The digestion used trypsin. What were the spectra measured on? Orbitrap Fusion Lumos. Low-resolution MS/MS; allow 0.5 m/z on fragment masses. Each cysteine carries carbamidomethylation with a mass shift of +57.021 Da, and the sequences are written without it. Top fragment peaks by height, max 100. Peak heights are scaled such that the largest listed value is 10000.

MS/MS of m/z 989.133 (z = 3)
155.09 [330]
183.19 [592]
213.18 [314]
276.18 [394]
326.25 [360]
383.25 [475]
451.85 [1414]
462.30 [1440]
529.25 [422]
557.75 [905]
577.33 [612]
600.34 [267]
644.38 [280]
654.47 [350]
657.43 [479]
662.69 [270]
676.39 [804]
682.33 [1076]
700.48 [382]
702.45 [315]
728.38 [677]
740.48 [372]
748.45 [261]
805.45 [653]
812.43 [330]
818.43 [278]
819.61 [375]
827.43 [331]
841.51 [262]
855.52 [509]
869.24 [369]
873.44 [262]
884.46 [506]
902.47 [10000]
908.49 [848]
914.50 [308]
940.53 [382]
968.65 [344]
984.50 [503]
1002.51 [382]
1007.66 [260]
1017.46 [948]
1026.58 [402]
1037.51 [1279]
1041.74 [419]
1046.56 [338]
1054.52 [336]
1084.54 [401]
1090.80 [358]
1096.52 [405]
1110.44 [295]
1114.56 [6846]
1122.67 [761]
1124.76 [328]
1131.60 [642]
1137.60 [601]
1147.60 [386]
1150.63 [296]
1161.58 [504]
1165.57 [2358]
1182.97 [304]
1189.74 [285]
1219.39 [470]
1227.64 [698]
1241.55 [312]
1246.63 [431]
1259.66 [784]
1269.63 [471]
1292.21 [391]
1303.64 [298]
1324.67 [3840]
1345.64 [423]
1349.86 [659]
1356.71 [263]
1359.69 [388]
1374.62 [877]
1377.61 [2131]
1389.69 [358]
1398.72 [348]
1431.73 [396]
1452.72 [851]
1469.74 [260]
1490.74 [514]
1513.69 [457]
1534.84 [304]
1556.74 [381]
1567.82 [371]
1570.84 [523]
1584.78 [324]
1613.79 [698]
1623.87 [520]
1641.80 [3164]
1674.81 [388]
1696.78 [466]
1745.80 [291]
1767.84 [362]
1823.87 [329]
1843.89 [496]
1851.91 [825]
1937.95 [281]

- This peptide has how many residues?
  Its length is 28 residues.

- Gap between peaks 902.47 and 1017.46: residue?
  The step is 114.99; aspartate (D) has residue mass 115.03 and matches it.

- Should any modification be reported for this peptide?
  No.

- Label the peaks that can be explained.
  y2 +TR = 276.18; y4 +GE = 462.30; y5 +D = 577.33; y6 +V = 676.39; y7 +E = 805.45; y8 +P = 902.47; y8^2 = 451.85; y9 +D = 1017.46; y10 +P = 1114.56; y10^2 = 557.75; y11 +L = 1227.64; y12 +P = 1324.67; y14 +GA = 1452.72; y15 +D = 1567.82; y16 +E = 1696.78; y17 +F = 1843.89; y19^2 +AH = 1026.58; y24^2 = 1292.21; y25^2 +D = 1349.86; b2 +GP = 155.09; b4 +ID = 383.25; b7 +FGD = 702.45; b9 +LV = 914.50; b11 +AH = 1122.67; b12 +F = 1269.63; b13 +E = 1398.72; b14 +D = 1513.69; b15 +G = 1570.84; b16 +A = 1641.80; b18 +PL = 1851.91; b26^2 = 1345.64; y8-H2O = 884.46; y10-H2O = 1096.52; y13-H2O = 1377.61

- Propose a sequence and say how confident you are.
  GPIDFGDLVAHFEDGAPLPDPEVDGETR
Assignment confidence: 99%

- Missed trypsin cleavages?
  There are none.